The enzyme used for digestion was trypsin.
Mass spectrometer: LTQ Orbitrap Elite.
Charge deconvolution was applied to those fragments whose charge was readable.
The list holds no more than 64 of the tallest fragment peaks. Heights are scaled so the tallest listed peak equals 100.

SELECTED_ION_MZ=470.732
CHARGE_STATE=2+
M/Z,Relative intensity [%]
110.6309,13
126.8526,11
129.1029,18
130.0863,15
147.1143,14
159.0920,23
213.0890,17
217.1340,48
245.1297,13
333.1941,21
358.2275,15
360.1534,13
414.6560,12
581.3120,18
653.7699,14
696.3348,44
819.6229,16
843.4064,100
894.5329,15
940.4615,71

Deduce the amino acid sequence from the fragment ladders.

The uncharged mass of the precursor at m/z 470.732 (2+) is 939.449 Da.

From the C-terminus, the y series, with water plus one proton (19.018) as its origin:
y1 147.1143: +128.0965 = K
y2 333.1941: +186.0798 = W
y4 581.3120: +248.1179 = a gap consistent with F + T
y5 696.3348: +115.0228 = D
y6 843.4064: +147.0716 = F
Last y ion to whole peptide (MH+): 97.05 = P

b series, N-terminal residue first, counted from a proton (1.007):
b2 245.1297: +244.1224 = a gap consistent with F + P, or L/I + M
b3 360.1534: +115.0237 = D

Partial sequence: PFD(248.1179 Da)WK.

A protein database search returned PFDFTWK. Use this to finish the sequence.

FT accounts for the 248.1179 gap (calc. 248.116).
Total: 939.449 Da calculated, 939.449 Da from the precursor.

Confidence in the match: confident
Identified fragments: y6 (843.4064) | parent (940.4615) | a2 (217.1340) | y5 (696.3348) | imm. W (159.0920) | y2 (333.1941) | y1-H2O (129.1029) | y4 (581.3120) | y1-NH3 (130.0863) | y1 (147.1143) | b3 (360.1534) | b2 (245.1297)